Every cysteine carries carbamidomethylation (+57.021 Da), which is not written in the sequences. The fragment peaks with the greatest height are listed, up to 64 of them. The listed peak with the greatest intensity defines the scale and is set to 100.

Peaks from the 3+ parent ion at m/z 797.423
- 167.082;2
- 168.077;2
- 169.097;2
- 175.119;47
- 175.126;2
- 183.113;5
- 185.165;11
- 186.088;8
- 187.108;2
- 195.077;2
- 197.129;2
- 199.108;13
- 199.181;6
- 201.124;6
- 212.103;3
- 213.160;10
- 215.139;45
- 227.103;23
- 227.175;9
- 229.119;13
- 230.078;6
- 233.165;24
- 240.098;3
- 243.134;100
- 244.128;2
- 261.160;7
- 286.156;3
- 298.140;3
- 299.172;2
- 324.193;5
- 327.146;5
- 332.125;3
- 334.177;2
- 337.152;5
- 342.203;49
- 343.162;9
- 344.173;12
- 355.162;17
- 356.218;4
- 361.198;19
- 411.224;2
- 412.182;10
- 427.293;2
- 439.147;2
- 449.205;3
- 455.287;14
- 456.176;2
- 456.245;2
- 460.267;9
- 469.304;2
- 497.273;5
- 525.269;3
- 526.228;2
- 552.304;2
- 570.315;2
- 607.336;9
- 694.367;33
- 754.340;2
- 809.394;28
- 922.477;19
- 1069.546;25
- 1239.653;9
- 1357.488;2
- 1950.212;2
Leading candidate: IEVLLDNPEQGLFIDSFVWR
Assignment confidence: 0.98
PTMs: none; Formula: C112H168N26O32; Order taken from the database: I1-E2, L5-Q10, G11-L12
Peak labels:
m/z 243.134: b2
m/z 342.203: b3
m/z 175.119: y1
m/z 215.139: a2
m/z 694.367: y5
m/z 809.394: y6
m/z 1069.546: y8
m/z 233.165: int LF-CO
m/z 227.103: int PE
m/z 361.198: y2
m/z 922.477: y7
m/z 355.162: int PEQ
m/z 455.287: b4
m/z 199.108: int PE-CO
m/z 229.119: int EV
m/z 344.173: y2-NH3
m/z 185.165: int VL-CO
m/z 213.160: int VL
m/z 412.182: int PEQG
m/z 460.267: y3
m/z 1239.653: y10
m/z 227.175: int LL
m/z 343.162: int LDN
m/z 607.336: y4
m/z 186.088: int QG
m/z 261.160: int LF
m/z 230.078: int DN
m/z 199.181: int LL-CO
m/z 201.124: int EV-CO
m/z 337.152: int PEQ-H2O
m/z 324.193: b3-H2O
m/z 286.156: int VW
m/z 449.205: int DSFV
m/z 212.103: int NP
m/z 525.269: int PEQGL
m/z 456.245: int LLDN
m/z 427.293: a4
m/z 299.172: int QGL
m/z 334.177: int SFV
m/z 456.176: int DNPE

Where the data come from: The sample derives from Vibrio anguillarum. Proteolysis was carried out with trypsin. Spectra from Q Exactive, fragmentation method HCD.